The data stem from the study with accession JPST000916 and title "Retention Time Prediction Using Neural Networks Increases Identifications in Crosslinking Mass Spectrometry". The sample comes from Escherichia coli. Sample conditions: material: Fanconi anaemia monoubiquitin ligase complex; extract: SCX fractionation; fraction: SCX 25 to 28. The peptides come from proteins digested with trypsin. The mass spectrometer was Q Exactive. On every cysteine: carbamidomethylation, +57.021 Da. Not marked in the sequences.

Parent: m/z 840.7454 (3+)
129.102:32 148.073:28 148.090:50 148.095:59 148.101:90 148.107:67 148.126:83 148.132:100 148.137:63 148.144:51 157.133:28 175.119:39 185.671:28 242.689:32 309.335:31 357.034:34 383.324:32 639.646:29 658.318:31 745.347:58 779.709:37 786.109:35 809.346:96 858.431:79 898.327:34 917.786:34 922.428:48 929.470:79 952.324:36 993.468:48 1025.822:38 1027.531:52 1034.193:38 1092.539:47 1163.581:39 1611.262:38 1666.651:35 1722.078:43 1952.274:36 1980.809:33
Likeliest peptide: ASGANSILAELSNEAVALSM(ox)DDAVR
Posterior probability: 90%
Not ruled out: none in contention
Elemental formula: C103H174N30O41S
Error: -1.2 ppm
Bond coverage: 7 of 24
Precursor neutral mass: 2519.214 Da
Peaks accounted for:
m/z 809.346: y7
m/z 858.431: y8-CH4SO
m/z 929.470: y9-CH4SO
m/z 745.347: y7-CH4SO
m/z 1027.531: b11
m/z 993.468: y9
m/z 922.428: y8
m/z 1092.539: y10
m/z 1163.581: y11
m/z 175.119: y1
m/z 658.318: y6-CH4SO